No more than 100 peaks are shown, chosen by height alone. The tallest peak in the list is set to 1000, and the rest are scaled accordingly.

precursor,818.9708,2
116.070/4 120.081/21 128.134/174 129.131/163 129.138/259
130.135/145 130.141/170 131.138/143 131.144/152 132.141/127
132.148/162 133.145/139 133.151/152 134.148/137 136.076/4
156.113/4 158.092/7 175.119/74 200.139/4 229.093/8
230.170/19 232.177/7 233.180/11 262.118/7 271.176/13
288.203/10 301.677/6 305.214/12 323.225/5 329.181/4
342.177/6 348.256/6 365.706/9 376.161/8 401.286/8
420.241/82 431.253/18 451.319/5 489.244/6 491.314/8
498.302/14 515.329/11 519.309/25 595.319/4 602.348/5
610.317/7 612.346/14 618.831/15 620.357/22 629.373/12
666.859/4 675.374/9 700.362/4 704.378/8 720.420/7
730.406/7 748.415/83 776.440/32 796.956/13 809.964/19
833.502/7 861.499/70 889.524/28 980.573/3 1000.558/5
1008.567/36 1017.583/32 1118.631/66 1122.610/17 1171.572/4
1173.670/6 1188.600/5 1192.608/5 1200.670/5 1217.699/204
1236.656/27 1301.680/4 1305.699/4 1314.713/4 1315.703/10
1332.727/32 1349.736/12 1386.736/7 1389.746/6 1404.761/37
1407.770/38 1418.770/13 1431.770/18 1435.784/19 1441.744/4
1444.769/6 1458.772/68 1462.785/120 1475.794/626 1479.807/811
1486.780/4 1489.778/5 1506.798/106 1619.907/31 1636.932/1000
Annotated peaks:
m/z 175.119: y1+ +R
m/z 288.203: y2+ +L
m/z 401.286: y3+ +I
m/z 515.329: y4+ +N
m/z 629.373: y5+ +N
m/z 776.440: y6+ +F
m/z 889.524: y7+ +I
m/z 1017.583: y8+ +Q
m/z 1118.631: y9+ +T
m/z 1217.699: y10+ +V
m/z 420.241: b1+ +[+304.2071]-D
m/z 519.309: b2+ +V
m/z 620.357: b3+ +T
m/z 748.415: b4+ +Q
m/z 861.499: b5+ +I
m/z 1008.567: b6+ +F
m/z 1122.610: b7+ +N
m/z 1236.656: b8+ +N
m/z 1349.736: b9+ +I
m/z 158.092: y1-NH3+
m/z 271.176: y2-NH3+
m/z 498.302: y4-NH3+
m/z 612.346: y5-NH3+
m/z 1000.558: y8-NH3+
m/z 1200.670: y10-NH3+
m/z 602.348: b3-H2O+
m/z 730.406: b4-H2O+
m/z 491.314: a2+
m/z 720.420: a4+
m/z 833.502: a5+
m/z 980.573: a6+
m/z 809.964: parent-H2O++
m/z 1636.932: parent+
m/z 329.181: internal VTQ
m/z 342.177: internal NNI
m/z 376.161: internal FNN
m/z 489.244: internal IFNN
m/z 120.081: imm. F
m/z 305.214: tag ion
m/z 128.134: tag reporter
m/z 129.131: tag reporter
m/z 129.138: tag reporter
m/z 130.135: tag reporter
m/z 130.141: tag reporter
m/z 131.138: tag reporter
m/z 131.144: tag reporter
m/z 132.141: tag reporter
m/z 132.148: tag reporter
m/z 133.145: tag reporter
m/z 133.151: tag reporter
m/z 134.148: tag reporter
Candidate: [+304.2071]-DVTQIFNNILR [confident, 99%]
Matched intensity: 64%
Cleavages seen: 10 of 10
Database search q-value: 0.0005

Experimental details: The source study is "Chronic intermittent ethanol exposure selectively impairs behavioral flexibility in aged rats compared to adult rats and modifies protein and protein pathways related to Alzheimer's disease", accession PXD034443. The sample was obtained from Rattus norvegicus. The sample was digested using trypsin. Run on Q Exactive HF.